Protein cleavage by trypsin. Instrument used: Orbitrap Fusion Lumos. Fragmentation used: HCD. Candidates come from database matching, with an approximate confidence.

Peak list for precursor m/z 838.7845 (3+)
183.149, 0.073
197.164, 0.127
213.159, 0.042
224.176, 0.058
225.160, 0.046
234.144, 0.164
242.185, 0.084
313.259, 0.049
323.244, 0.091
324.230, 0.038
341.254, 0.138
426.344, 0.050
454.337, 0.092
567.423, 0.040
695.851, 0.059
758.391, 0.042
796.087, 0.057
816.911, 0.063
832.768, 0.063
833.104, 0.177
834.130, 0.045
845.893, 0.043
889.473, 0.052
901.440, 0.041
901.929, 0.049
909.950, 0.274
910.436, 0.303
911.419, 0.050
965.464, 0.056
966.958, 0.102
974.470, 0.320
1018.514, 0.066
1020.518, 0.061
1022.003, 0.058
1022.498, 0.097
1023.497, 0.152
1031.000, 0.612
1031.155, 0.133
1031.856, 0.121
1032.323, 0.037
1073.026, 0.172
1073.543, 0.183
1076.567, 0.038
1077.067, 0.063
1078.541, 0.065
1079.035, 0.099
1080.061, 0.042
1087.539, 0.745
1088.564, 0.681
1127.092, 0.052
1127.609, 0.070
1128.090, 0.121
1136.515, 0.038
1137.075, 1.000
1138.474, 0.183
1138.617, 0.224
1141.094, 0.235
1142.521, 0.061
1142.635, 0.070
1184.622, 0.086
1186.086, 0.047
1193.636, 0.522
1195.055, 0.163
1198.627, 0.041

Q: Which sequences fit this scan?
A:
#1 KLVILEGELERSEERAEVAESK, probability 0.99

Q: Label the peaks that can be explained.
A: 1137.075 y20²⁺, 1087.539 y19²⁺, 1031.000 y18²⁺, 1193.636 y21²⁺, 974.470 y17²⁺, 909.950 y16²⁺, 1141.094 b20²⁺, 833.104 precursor-NH3³⁺, 234.144 y2, 341.254 b3, 1128.090 y20-H2O²⁺, 1079.035 y19-NH3²⁺, 1022.498 y18-NH3²⁺, 454.337 b4, 323.244 b3-H2O, 1184.622 b21²⁺, 242.185 b2, 1018.514 y9, 1078.541 y19-H2O²⁺, 1077.067 b19²⁺ M+1, 816.911 y14²⁺, 832.768 precursor-H2O³⁺, 695.851 y12²⁺, 224.176 b2-H2O, 1022.003 y18-H2O²⁺, 796.087 y21³⁺, 965.464 y17-H2O²⁺, 889.473 y8, 426.344 a4, 313.259 a3, 225.160 b2-NH3, 213.159 LV internal, 758.391 y20³⁺, 901.440 y16-NH3²⁺, 567.423 b5, 324.230 b3-NH3, 1076.567 b19²⁺